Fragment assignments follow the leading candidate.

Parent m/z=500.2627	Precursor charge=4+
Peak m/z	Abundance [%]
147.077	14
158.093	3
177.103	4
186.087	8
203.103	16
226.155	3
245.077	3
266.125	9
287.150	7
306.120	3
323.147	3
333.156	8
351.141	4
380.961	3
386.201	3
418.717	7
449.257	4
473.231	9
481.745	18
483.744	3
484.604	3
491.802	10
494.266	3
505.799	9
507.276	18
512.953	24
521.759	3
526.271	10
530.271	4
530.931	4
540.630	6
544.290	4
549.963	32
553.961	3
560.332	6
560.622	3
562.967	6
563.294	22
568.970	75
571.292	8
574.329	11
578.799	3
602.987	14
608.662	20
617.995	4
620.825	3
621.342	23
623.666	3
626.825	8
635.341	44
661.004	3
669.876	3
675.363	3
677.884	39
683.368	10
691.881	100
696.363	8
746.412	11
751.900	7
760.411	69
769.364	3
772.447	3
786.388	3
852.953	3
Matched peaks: {"y1 +Q": 147.077, "b7²⁺": 481.745, "b8²⁺ +P": 530.271, "b9²⁺ +P": 578.799, "b9³⁺": 386.201, "b10²⁺ +I": 635.341, "b11²⁺ +I": 691.881, "b12²⁺ +H": 760.411, "b12³⁺": 507.276, "b13³⁺ +Q": 549.963, "b14²⁺ +G": 852.953, "b14³⁺": 568.970, "b15³⁺ +F": 617.995, "y3-H2O": 333.156, "b7-NH3²⁺": 473.231, "b8-NH3²⁺": 521.759, "b10-NH3²⁺": 626.825, "b11-NH3²⁺": 683.368, "b12-NH3²⁺": 751.900, "internal QG-CO": 158.093, "internal QG": 186.087, "internal ED": 245.077, "internal HQ": 266.125, "internal HQG": 323.147}
Ranking:
#1 KEDRRYNPPIIHQGFQ | near certain, 99%
Modified residues: none
Molecular formula: C89H136N28O25
Theoretical neutral mass: 1997.0231 Da
Precursor error: -0.7 ppm
Bonds covered: 9 of 15
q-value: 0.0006
From protein: C-C motif chemokine 6 (Ccl6, P27784)
Organism: Mus musculus
Residues whose order the peaks leave open: K1-N7

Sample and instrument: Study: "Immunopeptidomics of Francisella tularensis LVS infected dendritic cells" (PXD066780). No protease step here; the peptides were measured undigested. The peptides were measured on Q Exactive.